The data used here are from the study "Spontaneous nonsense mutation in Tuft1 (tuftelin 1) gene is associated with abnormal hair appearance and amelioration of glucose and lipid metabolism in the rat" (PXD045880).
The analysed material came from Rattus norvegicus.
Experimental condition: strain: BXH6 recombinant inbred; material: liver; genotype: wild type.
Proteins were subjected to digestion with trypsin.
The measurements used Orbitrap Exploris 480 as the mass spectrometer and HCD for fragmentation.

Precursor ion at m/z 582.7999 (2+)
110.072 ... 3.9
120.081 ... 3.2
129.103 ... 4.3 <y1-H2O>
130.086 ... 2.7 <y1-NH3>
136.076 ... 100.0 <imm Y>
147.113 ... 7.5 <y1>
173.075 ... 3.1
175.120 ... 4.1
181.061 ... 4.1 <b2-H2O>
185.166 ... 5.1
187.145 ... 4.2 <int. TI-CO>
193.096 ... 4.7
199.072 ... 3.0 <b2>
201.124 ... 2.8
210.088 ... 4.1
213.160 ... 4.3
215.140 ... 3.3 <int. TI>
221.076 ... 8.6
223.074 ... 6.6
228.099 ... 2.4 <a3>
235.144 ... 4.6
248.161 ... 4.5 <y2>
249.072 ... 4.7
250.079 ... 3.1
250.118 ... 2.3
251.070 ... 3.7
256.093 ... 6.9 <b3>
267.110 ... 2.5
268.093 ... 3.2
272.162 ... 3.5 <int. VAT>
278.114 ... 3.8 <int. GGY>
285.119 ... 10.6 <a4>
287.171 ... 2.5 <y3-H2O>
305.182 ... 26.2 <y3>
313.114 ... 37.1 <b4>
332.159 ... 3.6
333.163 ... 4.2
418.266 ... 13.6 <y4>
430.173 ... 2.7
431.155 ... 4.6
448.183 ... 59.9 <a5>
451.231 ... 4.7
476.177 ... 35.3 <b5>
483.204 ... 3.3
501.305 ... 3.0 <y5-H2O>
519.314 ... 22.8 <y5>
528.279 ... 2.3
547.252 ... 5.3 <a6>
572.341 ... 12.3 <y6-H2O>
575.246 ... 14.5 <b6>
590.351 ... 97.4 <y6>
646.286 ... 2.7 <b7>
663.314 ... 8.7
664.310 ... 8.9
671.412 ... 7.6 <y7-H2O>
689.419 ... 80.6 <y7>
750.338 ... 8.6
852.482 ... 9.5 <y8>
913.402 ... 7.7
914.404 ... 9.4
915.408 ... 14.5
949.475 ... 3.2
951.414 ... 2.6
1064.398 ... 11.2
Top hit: [Gln->pyro-Glu]-QSGGYVATIGTK
Confidence: 99%
Calculated monoisotopic mass: 1163.5823 Da
Share of listed intensity explained: 77%
Measured neutral mass: 1163.585 Da
Order not fixed by the main ion series: Q1-S2